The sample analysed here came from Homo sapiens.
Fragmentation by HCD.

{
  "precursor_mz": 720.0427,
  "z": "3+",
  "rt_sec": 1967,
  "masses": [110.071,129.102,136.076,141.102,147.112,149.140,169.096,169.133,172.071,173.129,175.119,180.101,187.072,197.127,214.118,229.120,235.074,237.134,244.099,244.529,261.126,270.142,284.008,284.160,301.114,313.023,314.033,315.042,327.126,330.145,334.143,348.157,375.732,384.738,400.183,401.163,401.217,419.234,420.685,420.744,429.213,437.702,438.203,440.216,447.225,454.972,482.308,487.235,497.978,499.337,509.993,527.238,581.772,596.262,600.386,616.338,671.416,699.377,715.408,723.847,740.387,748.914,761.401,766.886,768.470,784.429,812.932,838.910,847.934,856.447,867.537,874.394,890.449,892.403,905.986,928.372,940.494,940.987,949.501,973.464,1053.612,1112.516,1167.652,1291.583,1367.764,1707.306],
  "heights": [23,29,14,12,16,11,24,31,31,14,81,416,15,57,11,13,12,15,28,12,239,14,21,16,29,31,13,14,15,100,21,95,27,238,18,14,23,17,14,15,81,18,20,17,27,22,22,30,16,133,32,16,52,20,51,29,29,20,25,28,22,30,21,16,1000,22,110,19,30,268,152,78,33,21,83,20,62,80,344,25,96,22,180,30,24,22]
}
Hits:
1. LM(ox)SVSGAETVNGEVPATPVKR (prob. 99%)
Modifications: oxidation on M2 | Elemental formula: C91H156N26O32S | Calculated mass: 2157.1100 Da | Error: -1.7 ppm | Explained intensity: 76% | Bonds covered: 16 of 20 | Order not fixed by the main ion series: L1-M2, G12-E13, P18-K20
Fragment matches: internal-PA-CO at 141.102 | internal-PA at 169.096 | internal-NG at 172.071 | y1 at 175.119 | internal-GE at 187.072 | b2-CH4SO at 197.127 | internal-VN at 214.118 | internal-EV at 229.120 | internal-M(ox)S at 235.074 | b2 at 261.126 | internal-PAT at 270.142 | b3-CH4SO at 284.160 | internal-NGE at 301.114 | b3-H2O at 330.145 | internal-M(ox)SV at 334.143 | b3 at 348.157 | y7-H2O++ at 375.732 | y7++ at 384.738 | internal-VNGE at 400.183 | a4 at 419.234 | b4-H2O at 429.213 | b4 at 447.225 | y4-NH3 at 482.308 | y4 at 499.337 | y5 at 600.386 | y6 at 671.416 | y14-NH3++ at 740.387 | y14++ at 748.914 | y7 at 768.470 | y15++ at 784.429 | y16++ at 812.932 | y17-NH3++ at 847.934 | y17++ at 856.447 | y8 at 867.537 | b9-H2O at 874.394 | b9 at 892.403 | y18++ at 905.986 | y19-H2O++ at 940.494 | y19-NH3++ at 940.987 | y19++ at 949.501 | b10-H2O at 973.464 | y10 at 1053.612 | y11 at 1167.652 | b13 at 1291.583 | y13 at 1367.764